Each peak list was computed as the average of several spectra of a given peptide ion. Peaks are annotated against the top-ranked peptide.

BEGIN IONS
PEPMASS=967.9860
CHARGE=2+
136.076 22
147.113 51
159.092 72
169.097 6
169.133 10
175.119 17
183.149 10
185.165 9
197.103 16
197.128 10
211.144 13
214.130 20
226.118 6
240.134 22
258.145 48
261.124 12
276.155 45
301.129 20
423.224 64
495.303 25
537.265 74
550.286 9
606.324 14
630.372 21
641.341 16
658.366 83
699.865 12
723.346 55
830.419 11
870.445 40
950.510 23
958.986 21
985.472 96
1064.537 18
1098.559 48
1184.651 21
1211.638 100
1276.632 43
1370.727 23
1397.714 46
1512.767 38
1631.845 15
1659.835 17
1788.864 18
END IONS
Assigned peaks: y1 (147.113), y2 (276.155), y3 (423.224), y7 (950.510), b2 (214.130), b5 (495.303), b6 (658.366), b8 (870.445), b9 (985.472), b10 (1098.559), b11 (1211.638), b11++ (606.324), b12 (1397.714), b13 (1512.767), b14 (1659.835), b14++ (830.419), b15 (1788.864), y2-H2O (258.145), b2-NH3 (197.103), b6-NH3 (641.341), a6 (630.372), parent-H2O++ (958.986), int(AP) (169.097), int(PL-CO) (183.149), int(PL) (211.144), int(YP) (261.124), immonium Y (136.076), immonium W (159.092)
Peptide: GRAPLYPDDILWN[+0.9840]FEK (prob. 99%)
Mods: deamidation on N13; Calculated monoisotopic mass: 1933.9574 Da; Explained intensity: 73%; Bonds covered: 11 of 15; Source protein: Thioredoxin/glutathione peroxidase BtuE (btuE, P06610); Organism: Escherichia coli

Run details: Sample: Escherichia coli. Fragmented by HCD.